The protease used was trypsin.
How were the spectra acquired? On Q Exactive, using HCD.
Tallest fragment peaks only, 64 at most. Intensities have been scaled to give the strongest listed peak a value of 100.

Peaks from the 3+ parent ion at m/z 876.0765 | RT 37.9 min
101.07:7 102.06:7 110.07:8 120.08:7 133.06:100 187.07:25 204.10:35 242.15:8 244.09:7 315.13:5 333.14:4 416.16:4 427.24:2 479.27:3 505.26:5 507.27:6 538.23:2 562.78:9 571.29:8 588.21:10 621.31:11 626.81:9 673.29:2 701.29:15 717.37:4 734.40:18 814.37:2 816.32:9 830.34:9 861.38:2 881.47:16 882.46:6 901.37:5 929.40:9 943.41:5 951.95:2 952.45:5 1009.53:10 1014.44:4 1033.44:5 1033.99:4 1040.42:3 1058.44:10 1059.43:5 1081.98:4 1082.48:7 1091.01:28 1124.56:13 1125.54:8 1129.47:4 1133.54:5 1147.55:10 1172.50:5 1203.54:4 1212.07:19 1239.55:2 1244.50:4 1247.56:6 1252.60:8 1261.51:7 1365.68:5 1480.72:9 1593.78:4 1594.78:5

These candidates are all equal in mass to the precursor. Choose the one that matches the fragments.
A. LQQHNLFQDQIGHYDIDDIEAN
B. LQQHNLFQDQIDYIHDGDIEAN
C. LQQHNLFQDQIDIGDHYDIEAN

C, LQQHNLFQDQIDIGDHYDIEAN. Compare the matched b and y ions: 20 for A, 21 for B and 23 for C.

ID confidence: 0.99
Matched peaks:
101.07 immonium Q
102.06 immonium E
110.07 immonium H
120.08 immonium F
133.06 y1
187.07 y2-NH3
204.10 y2
242.15 b2
244.09 internal QD
315.13 y3-H2O
333.14 y3
416.16 internal DHY
505.26 b8++
507.27 b4
562.78 b9++
621.31 b5
626.81 b10++
717.37 b6-NH3
734.40 b6
861.38 y7
881.47 b7
951.95 b16++
952.45 b16++ isotope
1009.53 b8
1033.44 y9
1081.98 b18-H2O++
1082.48 b18-NH3++
1091.01 b18++
1124.56 b9
1129.47 y10-NH3
1147.55 b19++
1203.54 b20-NH3++
1212.07 b20++
1244.50 y11-NH3
1252.60 b10
1365.68 b11
1480.72 b12
1593.78 b13
1594.78 b13 isotope